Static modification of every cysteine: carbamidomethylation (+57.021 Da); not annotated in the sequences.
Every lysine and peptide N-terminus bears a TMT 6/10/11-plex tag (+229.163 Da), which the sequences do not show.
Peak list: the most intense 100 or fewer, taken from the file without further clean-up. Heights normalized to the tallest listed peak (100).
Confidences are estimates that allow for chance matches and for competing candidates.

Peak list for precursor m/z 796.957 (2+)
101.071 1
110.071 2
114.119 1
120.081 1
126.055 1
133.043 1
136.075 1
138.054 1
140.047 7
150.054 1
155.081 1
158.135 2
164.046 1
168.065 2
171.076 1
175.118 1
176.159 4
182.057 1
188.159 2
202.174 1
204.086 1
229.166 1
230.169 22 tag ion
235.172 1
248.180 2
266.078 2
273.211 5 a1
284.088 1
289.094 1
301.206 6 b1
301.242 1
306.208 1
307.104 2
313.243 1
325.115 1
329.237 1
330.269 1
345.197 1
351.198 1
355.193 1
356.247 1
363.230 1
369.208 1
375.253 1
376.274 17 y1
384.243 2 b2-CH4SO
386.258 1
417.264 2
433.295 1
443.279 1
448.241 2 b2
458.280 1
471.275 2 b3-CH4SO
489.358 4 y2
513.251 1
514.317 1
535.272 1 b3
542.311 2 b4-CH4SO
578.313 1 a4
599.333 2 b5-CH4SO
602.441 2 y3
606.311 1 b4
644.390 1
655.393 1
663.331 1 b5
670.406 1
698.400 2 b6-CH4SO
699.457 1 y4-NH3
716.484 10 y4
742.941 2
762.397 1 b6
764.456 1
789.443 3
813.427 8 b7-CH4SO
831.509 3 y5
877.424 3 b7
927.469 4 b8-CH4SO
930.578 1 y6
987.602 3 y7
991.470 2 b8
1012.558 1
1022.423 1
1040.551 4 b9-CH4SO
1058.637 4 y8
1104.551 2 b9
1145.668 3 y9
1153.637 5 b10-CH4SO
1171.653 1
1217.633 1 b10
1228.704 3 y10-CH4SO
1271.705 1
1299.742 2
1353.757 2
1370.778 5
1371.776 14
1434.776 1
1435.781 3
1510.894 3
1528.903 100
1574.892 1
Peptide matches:
#1 AM[+15.9949]SAGVDNLIK: secure, 99%
Bonds covered: 10 of 10 | Organism: Nematostella vectensis | Measured neutral mass: 1591.899 Da

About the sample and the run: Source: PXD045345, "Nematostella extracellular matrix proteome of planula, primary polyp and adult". The specimen is from Nematostella vectensis. The protein sample was treated with trypsin for digestion. The instrument was Q Exactive.